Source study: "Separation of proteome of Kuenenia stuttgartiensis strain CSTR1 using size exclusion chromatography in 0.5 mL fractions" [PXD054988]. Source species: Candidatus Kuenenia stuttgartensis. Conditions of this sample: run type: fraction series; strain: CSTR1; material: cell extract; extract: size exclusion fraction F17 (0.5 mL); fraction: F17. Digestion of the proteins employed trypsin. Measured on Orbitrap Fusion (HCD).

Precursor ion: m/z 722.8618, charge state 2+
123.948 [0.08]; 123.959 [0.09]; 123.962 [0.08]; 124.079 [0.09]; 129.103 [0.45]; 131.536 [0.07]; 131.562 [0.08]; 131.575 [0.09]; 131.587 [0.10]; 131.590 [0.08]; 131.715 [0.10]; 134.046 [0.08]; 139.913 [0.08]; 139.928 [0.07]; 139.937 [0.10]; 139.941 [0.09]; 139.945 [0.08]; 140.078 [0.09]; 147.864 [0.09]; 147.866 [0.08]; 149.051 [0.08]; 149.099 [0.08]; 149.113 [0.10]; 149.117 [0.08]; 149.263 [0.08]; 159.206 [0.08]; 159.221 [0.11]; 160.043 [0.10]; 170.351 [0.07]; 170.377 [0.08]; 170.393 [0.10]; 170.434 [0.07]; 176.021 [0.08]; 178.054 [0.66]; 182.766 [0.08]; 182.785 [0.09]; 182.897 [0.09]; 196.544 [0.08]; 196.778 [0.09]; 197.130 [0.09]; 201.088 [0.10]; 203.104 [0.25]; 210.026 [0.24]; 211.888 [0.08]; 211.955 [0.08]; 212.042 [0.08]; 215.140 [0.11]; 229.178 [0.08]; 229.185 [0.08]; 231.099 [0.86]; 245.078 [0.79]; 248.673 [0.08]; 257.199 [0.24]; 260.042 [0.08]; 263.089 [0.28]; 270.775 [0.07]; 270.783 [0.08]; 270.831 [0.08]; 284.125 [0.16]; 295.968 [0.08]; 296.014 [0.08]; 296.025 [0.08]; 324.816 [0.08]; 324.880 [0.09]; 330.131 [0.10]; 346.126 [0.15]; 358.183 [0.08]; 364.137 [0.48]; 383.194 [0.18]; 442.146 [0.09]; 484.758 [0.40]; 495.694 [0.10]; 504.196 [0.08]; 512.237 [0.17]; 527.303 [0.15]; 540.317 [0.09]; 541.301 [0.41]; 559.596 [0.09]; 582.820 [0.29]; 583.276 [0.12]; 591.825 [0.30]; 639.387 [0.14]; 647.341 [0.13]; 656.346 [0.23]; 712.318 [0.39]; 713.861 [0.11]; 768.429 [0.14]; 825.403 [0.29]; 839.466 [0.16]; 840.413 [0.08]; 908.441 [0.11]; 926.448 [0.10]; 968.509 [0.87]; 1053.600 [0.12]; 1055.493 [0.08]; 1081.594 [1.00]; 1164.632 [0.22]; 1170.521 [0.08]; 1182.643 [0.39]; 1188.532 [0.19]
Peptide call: KKPGEVEAEITED (confidence 99%)
Modifications: none
Elemental formula: C61H101N15O25
Calculated mass: 1443.7093 Da
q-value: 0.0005
Measured neutral mass: 1443.709 Da
Residues whose order the peaks leave open: P3-E5
Annotated peaks: 134.046 -> y1+ | 197.130 -> internal-IT-H2O | 201.088 -> internal-EA | 203.104 -> internal-TE-CO | 215.140 -> internal-IT | 231.099 -> internal-TE | 245.078 -> y2-H2O+ | 257.199 -> b2+ | 263.089 -> y2+ | 284.125 -> internal-PGE | 330.131 -> internal-EAE | 346.126 -> y3-H2O+ | 364.137 -> y3+ | 383.194 -> internal-PGEV | 484.758 -> b9++ | 512.237 -> internal-PGEVE | 540.317 -> b5+ | 541.301 -> b10++ | 582.820 -> b11-H2O++ | 583.276 -> internal-PGEVEA | 591.825 -> b11++ | 639.387 -> b6+ | 647.341 -> b12-H2O++ | 656.346 -> b12++ | 713.861 -> precursor-H2O++ | 768.429 -> b7+ | 839.466 -> b8+ | 968.509 -> b9+ | 1053.600 -> a10+ | 1081.594 -> b10+ | 1164.632 -> b11-H2O+ | 1170.521 -> y11-H2O+ | 1182.643 -> b11+ | 1188.532 -> y11+